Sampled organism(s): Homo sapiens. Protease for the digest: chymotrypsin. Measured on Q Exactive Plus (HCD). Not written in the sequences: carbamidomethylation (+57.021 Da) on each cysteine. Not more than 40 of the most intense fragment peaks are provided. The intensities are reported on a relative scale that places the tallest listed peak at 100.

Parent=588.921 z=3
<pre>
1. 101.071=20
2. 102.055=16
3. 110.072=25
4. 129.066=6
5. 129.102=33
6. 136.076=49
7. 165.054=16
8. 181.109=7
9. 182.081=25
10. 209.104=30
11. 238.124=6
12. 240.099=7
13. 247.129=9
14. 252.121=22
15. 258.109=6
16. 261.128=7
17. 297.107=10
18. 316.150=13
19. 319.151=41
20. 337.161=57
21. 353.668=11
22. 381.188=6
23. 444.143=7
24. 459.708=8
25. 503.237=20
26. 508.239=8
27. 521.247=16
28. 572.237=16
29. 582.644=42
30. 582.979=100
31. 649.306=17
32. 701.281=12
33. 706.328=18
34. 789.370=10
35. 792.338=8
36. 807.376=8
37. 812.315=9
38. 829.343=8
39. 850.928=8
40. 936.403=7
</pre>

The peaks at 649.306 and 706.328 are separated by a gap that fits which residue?
The distance between the peaks is 57.022, which fits the residue mass of glycine (G), 57.021.

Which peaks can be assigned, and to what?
{"imm Q": 101.071, "imm E": 102.055, "imm H": 110.072, "imm Y": 136.076, "a2": 181.109, "y1": 182.081, "b2": 209.104, "int EQ-18": 240.099, "b5-18(2+)": 252.121, "int EQ": 258.109, "b5(2+)": 261.128, "y2": 297.107, "b6-18(2+)": 316.150, "b3-18": 319.151, "b3": 337.161, "b7(2+)": 353.668, "y3": 444.143, "b9-18(2+)": 459.708, "b5-18": 503.237, "y4-64": 508.239, "b5": 521.247, "y4": 572.237, "b6": 649.306, "y5": 701.281, "b7": 706.328, "b8-18": 789.370, "b14(2+)": 792.338, "b8": 807.376, "y6-17": 812.315, "y6": 829.343}

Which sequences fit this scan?
HAQPSQGTEQEKM(ox)DY (very high, 99%)

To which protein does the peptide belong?
Rap guanine nucleotide exchange factor 4 (RAPGEF4, Q8WZA2), residues 555 to 569.

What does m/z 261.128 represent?
The peak at m/z 261.128 is assigned to b5(2+), which represents the first 5 residues (HAQPS), charge 2+.

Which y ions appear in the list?
y1, y2, y3, y4, y5 and y6.